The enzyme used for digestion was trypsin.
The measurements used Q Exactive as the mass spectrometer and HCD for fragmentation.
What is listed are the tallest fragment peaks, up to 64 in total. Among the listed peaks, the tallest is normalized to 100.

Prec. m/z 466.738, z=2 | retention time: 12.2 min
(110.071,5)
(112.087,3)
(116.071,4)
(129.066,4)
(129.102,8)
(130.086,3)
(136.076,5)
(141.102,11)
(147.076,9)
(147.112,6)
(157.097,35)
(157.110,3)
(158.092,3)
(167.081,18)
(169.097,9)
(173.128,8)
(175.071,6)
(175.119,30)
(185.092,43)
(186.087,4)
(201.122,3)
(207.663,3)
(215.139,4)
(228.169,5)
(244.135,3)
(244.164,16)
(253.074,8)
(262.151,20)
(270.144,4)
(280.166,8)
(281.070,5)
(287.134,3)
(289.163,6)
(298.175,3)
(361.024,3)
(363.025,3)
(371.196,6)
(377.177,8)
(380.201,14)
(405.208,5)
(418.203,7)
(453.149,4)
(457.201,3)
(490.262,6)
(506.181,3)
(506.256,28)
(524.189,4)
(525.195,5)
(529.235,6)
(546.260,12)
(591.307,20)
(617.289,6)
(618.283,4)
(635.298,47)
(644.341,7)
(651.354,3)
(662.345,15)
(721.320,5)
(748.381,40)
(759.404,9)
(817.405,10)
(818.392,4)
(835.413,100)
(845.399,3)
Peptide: PSIETTER (confidence 99%)
PTMs: none
Matched intensity: 57%
Bonds covered: 6 of 7
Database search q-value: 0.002
Residues whose order the peaks leave open: T6-E7
Peak labels: 112.087 -> immonium R-17, 157.097 -> a2, 158.092 -> y1-17, 167.081 -> b2-18, 173.128 -> int SI-28, 175.119 -> y1, 185.092 -> b2, 201.122 -> int SI, 280.166 -> b3-18, 287.134 -> y2-17, 298.175 -> b3, 405.208 -> y3, 506.256 -> y4, 617.289 -> y5-18, 635.298 -> y5, 748.381 -> y6, 817.405 -> y7-18, 818.392 -> y7-17, 835.413 -> y7